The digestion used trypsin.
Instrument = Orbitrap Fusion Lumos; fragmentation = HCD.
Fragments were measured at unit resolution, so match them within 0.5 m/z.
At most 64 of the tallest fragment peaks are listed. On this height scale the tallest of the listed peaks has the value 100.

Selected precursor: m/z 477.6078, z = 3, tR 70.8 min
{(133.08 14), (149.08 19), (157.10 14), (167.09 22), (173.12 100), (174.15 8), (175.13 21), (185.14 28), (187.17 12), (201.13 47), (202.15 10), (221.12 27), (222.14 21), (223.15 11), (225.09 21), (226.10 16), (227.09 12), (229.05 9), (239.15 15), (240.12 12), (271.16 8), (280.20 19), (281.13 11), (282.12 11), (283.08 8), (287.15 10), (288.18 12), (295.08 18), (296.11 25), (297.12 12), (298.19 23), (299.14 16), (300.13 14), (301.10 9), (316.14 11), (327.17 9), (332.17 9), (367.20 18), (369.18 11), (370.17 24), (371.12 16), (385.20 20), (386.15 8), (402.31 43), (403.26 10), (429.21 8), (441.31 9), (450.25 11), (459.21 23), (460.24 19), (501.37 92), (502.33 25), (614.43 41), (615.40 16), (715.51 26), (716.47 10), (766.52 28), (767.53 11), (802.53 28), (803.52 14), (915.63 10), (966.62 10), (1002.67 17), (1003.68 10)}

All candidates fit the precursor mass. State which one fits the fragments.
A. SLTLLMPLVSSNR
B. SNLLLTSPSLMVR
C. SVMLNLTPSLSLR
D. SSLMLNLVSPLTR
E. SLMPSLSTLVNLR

E, that is, SLMPSLSTLVNLR. b and y ions that find a matching peak: 4 for A, 5 for B, 3 for C, 4 for D and 12 for E.

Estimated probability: 99%
Explained peaks: y_1 (175.13); y_2 (288.18); y_3 (402.31); y_4 (501.37); y_5 (614.43); y_6 (715.51); y_7 (802.53); y_8 (915.63); y_9 (1002.67); b_2 (201.13); b_3 (332.17); b_4 (429.21); y_2-NH3 (271.16); a_2 (173.12); y_3 isotope (403.26); y_4 isotope (502.33); y_5 isotope (615.40); y_7 isotope (803.52); y_9 isotope (1003.68)